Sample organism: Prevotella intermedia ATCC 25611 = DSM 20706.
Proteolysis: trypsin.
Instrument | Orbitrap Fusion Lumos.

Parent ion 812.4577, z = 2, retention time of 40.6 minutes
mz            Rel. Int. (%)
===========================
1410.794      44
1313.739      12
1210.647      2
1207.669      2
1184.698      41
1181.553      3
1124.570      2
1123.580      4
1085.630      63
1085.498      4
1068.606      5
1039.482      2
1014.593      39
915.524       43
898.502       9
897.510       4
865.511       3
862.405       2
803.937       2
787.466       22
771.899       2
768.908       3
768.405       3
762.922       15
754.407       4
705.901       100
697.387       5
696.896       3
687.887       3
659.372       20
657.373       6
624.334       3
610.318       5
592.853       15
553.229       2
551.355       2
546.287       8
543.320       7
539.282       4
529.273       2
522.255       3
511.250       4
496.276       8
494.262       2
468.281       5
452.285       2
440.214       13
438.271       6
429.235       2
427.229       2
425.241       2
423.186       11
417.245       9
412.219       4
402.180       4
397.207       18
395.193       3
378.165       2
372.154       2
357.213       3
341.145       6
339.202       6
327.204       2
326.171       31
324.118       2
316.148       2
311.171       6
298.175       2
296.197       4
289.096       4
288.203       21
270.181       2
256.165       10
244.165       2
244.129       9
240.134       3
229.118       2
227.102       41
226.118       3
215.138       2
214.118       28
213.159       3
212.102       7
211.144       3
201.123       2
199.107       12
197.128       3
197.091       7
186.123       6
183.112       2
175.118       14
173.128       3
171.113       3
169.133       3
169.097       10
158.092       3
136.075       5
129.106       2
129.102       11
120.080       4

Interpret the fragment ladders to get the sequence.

Precursor m/z 812.4577 at 2+ works out to 1622.901 Da neutral mass.

y series | from C-terminus | start H2O + H+ (19.018):
y1 175.118: +156.100 = R
y2 288.203: +113.085 = L/I
y3 417.245: +129.042 = E
y4 546.287: +129.042 = E
y5 659.372: +113.085 = L/I
y6 787.466: +128.094 = K
y7 915.524: +128.058 = Q
y8 1014.593: +99.069 = V
y9 1085.630: +71.037 = A
y10 1184.698: +99.068 = V
y11 1313.739: +129.041 = E
y12 1410.794: +97.055 = P
Gap from the last y ion to MH+: 213.11 = a gap consistent with G + R, or N + V

We read the b series from the N-terminus, starting from a proton (1.007):
b2 214.118: +213.111 = a gap consistent with G + R, or N + V
b3 311.171: +97.053 = P
b4 440.214: +129.043 = E
b5 539.282: +99.068 = V
b6 610.318: +71.036 = A
b ion 1207.669: +597.351 = an open gap
Gap between the last b ion and the whole peptide (MH+, less water): 398.23 = an open gap

Combined: <gap 213.111>PEVAVQKLEELR. These steps give only the mass of each gap. Mass does not tell L from I, so L stands for either.

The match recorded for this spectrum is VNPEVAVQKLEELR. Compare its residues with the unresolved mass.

213.111: VN, 213.111 by calculation
Total: 1622.899 Da calculated, 1622.901 Da from the precursor.

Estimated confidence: high
Assignments: {"y1-NH3": 158.092, "int VA": 171.113, "y1": 175.118, "a2": 186.123, "b2-NH3": 197.091, "int PE-CO": 199.107, "int EV-CO": 201.123, "int NP": 212.102, "b2": 214.118, "int PE": 227.102, "int EV": 229.118, "int VAV": 270.181, "y2": 288.203, "b3": 311.171, "int PEV": 326.171, "int NPE": 341.145, "int PEVA": 397.207, "a4": 412.219, "y3": 417.245, "b4-NH3": 423.186, "b4": 440.214, "int PEVAV": 496.276, "b5-NH3": 522.255, "b5": 539.282, "y9^2": 543.320, "y4": 546.287, "y10^2": 592.853, "b6": 610.318, "int PEVAVQ": 624.334, "y11^2": 657.373, "y5": 659.372, "y12-H2O^2": 696.896, "y12-NH3^2": 697.387, "y12^2": 705.901, "y13-NH3^2": 754.407, "y13^2": 762.922, "y6": 787.466, "precursor-NH3^2": 803.937, "y7-H2O": 897.510, "y7-NH3": 898.502, "y7": 915.524, "y8": 1014.593, "y9-NH3": 1068.606, "y9": 1085.630, "y10": 1184.698, "b11": 1207.669, "y11": 1313.739, "y12": 1410.794}